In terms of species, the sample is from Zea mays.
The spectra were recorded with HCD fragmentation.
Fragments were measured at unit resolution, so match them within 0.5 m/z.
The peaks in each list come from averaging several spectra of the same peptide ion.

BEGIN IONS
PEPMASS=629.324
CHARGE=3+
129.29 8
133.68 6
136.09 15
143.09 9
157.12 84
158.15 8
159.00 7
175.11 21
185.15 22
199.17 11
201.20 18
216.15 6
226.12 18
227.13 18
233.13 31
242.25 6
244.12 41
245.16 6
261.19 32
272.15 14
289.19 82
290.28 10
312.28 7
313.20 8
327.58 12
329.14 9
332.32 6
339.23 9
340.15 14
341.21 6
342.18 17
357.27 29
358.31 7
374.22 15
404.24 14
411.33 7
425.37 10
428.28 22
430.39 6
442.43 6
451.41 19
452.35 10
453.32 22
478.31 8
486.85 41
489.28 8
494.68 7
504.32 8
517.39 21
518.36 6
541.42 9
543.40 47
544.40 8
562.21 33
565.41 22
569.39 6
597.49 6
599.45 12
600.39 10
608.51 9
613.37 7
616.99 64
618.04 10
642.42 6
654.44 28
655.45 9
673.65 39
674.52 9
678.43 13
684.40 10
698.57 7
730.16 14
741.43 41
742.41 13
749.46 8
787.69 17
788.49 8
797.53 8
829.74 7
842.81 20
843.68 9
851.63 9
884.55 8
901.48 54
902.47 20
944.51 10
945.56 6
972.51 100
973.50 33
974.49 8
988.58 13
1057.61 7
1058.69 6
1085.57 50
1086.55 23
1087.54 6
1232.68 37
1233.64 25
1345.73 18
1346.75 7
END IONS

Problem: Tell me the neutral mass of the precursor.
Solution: The expression (m/z − 1.00728) × 3 evaluates to 1884.950 Da.

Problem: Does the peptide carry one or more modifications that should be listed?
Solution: Yes. Modification entry: carbamidomethylation on C10.

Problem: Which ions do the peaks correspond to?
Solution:
175.11,y(1)
289.19,y(2)
404.24,y(3)
517.39,y(4)
741.43,y(6)
901.48,y(7)
451.41,y(7)^2
972.51,y(8)
486.85,y(8)^2
1085.57,y(9)
543.40,y(9)^2
1345.73,y(11)
673.65,y(11)^2
730.16,y(12)^2
787.69,y(13)^2
851.63,y(14)^2
185.15,b(2)
313.20,b(3)
428.28,b(4)
541.42,b(5)
272.15,y(2)-17
411.33,b(4)-17
157.12,y(1)-18 or a(2)
616.99,y(10)^2 or b(11)^2
654.44,y(5) or b(6)
1232.68,y(10) or b(11)
518.36,y(4) M+1
742.41,y(6) M+1
902.47,y(7) M+1
973.50,y(8) M+1
1086.55,y(9) M+1
1346.75,y(11) M+1

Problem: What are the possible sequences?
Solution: AIQDILFLAC[+57.0215]SHLDNR (prob. 99%)

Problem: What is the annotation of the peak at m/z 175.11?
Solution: Ion: y(1). m/z: 175.11. Corresponds to the last residue (R), charge 1+.

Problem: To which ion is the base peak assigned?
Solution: The peak at m/z 972.51 is assigned to y(8), which represents the last 8 residues (ACSHLDNR), charge 1+.

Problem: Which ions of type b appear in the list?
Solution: b2, b3, b4 and b5.